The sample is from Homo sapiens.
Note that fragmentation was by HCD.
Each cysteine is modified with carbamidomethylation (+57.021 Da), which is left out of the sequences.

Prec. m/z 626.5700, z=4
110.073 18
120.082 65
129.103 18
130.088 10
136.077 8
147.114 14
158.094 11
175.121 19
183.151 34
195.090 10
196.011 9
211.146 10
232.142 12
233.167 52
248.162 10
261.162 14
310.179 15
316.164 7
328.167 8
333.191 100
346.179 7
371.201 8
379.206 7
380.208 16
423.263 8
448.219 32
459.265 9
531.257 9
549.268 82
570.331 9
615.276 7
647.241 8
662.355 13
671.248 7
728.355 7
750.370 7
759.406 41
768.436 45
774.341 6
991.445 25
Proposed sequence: RDVFEAKARHGFCGIPITDTGR
Confidence in the match: fairly high
Formula: C108H171N35O32S
Explained intensity: 60%
Backbone bonds with an ion: 7 of 21
Organism: Homo sapiens
Precursor neutral mass: 2502.251 Da
Labelled peaks:
- 333.191: y3
- 549.268: y5
- 120.082: imm(F)
- 759.406: y7
- 183.151: int(IP-CO)
- 448.219: y4
- 175.121: y1
- 110.073: imm(H)
- 380.208: y7(2+)
- 662.355: y6
- 232.142: y2
- 158.094: y1-NH3
- 211.146: int(IP)
- 195.090: int(HG)
- 531.257: y5-H2O
- 316.164: y3-NH3